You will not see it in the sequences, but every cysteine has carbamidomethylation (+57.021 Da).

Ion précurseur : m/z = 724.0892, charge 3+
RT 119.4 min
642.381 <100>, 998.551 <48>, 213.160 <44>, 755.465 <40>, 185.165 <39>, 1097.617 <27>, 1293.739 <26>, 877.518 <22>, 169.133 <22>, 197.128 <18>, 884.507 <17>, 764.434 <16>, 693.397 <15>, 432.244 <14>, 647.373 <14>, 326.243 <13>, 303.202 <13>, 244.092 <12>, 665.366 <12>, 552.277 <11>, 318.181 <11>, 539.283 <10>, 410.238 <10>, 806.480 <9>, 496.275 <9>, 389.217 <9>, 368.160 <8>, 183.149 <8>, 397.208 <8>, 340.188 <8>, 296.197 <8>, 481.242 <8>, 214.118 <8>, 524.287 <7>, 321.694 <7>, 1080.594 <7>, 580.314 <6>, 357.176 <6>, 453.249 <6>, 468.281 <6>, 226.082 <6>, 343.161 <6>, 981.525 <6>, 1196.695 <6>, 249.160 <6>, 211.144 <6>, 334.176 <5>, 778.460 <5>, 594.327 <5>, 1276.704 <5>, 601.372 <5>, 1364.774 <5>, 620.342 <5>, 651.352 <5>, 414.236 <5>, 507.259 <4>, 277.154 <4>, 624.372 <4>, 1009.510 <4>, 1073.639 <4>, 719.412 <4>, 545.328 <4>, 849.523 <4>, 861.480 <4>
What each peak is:
* 303.202 = y3 +GVK
* 432.244 = y4 +E
* 545.328 = y5 +I
* 642.381 = y6 +P
* 321.694 = y6^2
* 755.465 = y7 +L
* 884.507 = y8 +E
* 998.551 = y9 +N
* 1097.617 = y10 +V
* 1196.695 = y11 +V
* 1293.739 = y12 +P
* 647.373 = y12^2
* 1364.774 = y13 +A
* 213.160 = b2 +LV
* 326.243 = b3 +I
* 693.397 = b6 +YGF
* 806.480 = b7 +L
* 877.518 = b8 +A
* 1073.639 = b10 +PV
* 414.236 = y4-18
* 624.372 = y6-18
* 981.525 = y9-17
* 1080.594 = y10-17
* 1276.704 = y12-17
* 185.165 = a2
* 849.523 = a8
* 169.133 = int. PV-28
* 183.149 = int. LP-28
* 197.128 = int. PV
* 211.144 = int. LP
* 214.118 = int. VN
* 226.082 = int. NE-18
* 244.092 = int. NE
* 249.160 = int. IY-28
* 277.154 = int. IY
* 296.197 = int. PVV
* 318.181 = int. GFL
* 334.176 = int. IYG
* 340.188 = int. ELP
* 343.161 = int. VNE
* 357.176 = int. NEL
* 368.160 = int. YGF
* 389.217 = int. GFLA
* 397.208 = int. PIEG
* 410.238 = int. PVVN
* 481.242 = int. IYGF
* 496.275 = int. PIEGV
* 539.283 = int. PVVNE
Potential peptides:
* LVIYGFLAPVVNELPIEGVK | 99%
Mods: none; Precursor mass error: +0.4 ppm; Backbone bonds with an ion: 14 of 19; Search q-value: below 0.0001; Protein match: Iron-sulfur cluster assembly protein SufD (sufD, O32165); Position in protein: 406-425; Organism: Bacillus subtilis; Precursor neutral mass: 2169.246 Da

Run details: The study covers Escherichia coli and Bacillus subtilis subsp. subtilis 6051-HGW. Digested with trypsin. Spectra were recorded on Q Exactive Plus using HCD fragmentation.